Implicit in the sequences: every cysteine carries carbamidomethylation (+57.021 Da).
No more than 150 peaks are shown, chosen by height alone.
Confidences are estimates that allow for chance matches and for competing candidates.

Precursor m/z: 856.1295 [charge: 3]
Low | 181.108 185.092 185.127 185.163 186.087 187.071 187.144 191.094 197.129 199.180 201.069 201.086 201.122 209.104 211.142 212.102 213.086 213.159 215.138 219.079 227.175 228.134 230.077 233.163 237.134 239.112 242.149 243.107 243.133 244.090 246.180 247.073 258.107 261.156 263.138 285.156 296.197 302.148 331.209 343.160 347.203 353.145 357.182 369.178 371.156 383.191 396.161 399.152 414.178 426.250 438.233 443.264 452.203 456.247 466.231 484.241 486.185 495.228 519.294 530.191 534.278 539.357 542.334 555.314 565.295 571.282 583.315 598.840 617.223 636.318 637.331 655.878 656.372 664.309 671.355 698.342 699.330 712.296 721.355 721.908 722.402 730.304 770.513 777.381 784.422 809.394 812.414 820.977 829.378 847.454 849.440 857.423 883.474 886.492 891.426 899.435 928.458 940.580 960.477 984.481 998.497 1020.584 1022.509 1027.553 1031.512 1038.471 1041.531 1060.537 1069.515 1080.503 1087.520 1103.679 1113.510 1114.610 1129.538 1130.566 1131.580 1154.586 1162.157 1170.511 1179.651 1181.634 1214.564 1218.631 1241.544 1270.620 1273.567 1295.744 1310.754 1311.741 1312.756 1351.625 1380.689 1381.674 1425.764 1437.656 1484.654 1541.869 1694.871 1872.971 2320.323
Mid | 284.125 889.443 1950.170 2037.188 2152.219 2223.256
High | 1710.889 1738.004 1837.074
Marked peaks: int(DP-CO) = 185.092, int(IV-CO) = 185.163, int(AD) = 187.071, int(LT-CO) = 187.144, int(VP) = 197.129, int(SI) = 201.122, int(DP) = 213.086, int(IV) = 213.159, int(LT) = 215.138, a2+ = 219.079, b2+ = 247.073, int(DPA) = 284.125, int(VPV) = 296.197, y3+ = 347.203, int(PADS) = 371.156, int(DPAD) = 399.152, int(PVVF) = 443.264, int(PADSI) = 484.241, b5+ = 530.191, int(PVVFV) = 542.334, y11++ = 598.840, b6+ = 617.223, b7-H2O+ = 712.296, y13++ = 721.908, b7+ = 730.304, y15++ = 820.977, b8+ = 829.378, y8+ = 886.492, y11-NH3+ = 1179.651, y12+ = 1295.744, y14+ = 1541.869, y16+ = 1738.004, y17+ = 1837.074, y18+ = 1950.170, y19+ = 2037.188, y20+ = 2152.219, y21+ = 2223.256, y22+ = 2320.323
Proposed peptide: MDPADSIVPVVFVPGRPVLTETAR 99%
Modifications: none
Formula: C115H188N30O34S
Theoretical neutral mass: 2565.3625 Da
Precursor error: +1.6 ppm
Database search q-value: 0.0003
Observed mass: 2565.367 Da
Order not shown by the fragments: M1-D2, P14-R16, P17-E21, T22-R24

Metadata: Species: Streptomyces rimosus subsp. rimosus. Conditions of this sample: material: cells. Proteins were proteolysed with trypsin. Data were collected on Q Exactive HF. Fragments with a clear isotope pattern were recalculated as singly charged ions.